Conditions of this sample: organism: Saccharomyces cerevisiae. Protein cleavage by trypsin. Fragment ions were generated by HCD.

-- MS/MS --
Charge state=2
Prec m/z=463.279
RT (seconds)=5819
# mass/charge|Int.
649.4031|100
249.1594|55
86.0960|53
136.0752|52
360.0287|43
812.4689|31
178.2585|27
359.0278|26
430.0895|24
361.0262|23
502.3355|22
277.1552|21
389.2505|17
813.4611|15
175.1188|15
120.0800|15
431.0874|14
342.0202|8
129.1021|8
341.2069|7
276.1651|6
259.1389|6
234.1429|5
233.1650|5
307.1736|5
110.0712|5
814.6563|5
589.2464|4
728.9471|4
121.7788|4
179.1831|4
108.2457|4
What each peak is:
ion	m/z
y5	649.4031
a2	249.1594
immonium L/I	86.0960
immonium Y	136.0752
y6	812.4689
y4	502.3355
b2	277.1552
y3	389.2505
y1	175.1188
immonium F	120.0800
y2	276.1651
y2-NH3	259.1389
Ranking:
- IYFLLTR, probability 95%
Theoretical neutral mass: 924.5433 Da | Bond coverage: 6 of 6 | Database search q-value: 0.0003 | Residues the ladder does not order: none